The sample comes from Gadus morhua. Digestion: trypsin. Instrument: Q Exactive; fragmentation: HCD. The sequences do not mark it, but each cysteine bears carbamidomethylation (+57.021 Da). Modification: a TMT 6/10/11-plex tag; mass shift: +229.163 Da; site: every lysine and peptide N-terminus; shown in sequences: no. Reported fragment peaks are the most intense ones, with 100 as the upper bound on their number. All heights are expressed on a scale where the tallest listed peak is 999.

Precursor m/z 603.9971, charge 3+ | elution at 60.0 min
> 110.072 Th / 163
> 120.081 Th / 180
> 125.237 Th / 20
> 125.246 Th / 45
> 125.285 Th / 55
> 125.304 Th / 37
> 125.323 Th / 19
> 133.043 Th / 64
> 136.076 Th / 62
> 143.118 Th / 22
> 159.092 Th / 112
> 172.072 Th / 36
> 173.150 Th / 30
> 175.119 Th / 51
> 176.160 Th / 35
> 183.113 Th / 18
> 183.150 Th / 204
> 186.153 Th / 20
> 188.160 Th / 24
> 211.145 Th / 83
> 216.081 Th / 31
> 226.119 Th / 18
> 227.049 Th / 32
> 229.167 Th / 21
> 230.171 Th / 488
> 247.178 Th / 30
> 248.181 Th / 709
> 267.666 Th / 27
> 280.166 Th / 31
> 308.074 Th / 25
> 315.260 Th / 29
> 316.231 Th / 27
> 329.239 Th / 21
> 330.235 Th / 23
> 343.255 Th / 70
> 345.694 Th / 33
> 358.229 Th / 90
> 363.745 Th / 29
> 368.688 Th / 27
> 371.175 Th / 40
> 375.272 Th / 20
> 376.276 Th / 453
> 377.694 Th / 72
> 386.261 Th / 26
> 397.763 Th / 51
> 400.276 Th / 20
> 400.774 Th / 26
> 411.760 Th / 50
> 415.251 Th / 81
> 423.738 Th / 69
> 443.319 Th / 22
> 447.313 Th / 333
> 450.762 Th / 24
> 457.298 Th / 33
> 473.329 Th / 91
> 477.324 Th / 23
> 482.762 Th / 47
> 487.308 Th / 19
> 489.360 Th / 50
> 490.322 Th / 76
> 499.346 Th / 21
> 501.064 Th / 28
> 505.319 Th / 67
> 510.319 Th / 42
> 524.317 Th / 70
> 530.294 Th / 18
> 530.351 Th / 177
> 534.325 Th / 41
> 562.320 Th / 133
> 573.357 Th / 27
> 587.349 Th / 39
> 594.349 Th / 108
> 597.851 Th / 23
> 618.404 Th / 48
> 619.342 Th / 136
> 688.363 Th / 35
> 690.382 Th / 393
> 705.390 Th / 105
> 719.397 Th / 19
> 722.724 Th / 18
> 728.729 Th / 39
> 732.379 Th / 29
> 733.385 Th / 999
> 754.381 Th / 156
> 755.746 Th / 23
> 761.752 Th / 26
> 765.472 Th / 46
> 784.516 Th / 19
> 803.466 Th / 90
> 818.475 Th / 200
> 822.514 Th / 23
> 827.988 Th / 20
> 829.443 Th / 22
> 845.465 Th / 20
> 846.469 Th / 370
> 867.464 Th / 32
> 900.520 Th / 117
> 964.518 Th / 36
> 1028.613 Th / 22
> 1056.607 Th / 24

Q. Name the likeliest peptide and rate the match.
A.
- QGFGNLPICM[Oxidation]AK - secure

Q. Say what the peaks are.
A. imm F (120.081) | imm C(cam) (133.043) | intact tag (230.171) | a1 (330.235) | y4-CH4SO 2+ (345.694) | b1 (358.229) | internal PIC (371.175) | y1 (376.276) | y4 2+ (377.694) | b2 (415.251) | y2 (447.313) | y6-CH4SO 2+ (450.762) | y6 2+ (482.762) | y3-CH4SO (530.351) | a3 (534.325) | b3 (562.320) | y3 (594.349) | b4 (619.342) | y4-CH4SO (690.382) | a5 (705.390) | b5 (733.385) | y4 (754.381) | y5-CH4SO (803.466) | a6 (818.475) | b6-NH3 (829.443) | b6 (846.469) | y5 (867.464) | y6-CH4SO (900.520) | y6 (964.518) | a8 (1028.613) | b8 (1056.607)

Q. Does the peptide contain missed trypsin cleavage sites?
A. None were missed.

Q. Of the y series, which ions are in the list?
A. y1, y2, y3, y4, y5 and y6.

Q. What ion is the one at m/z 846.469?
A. The ion observed at m/z 846.469 is b6. It represents the first 6 residues (QGFGNL), charge 1+.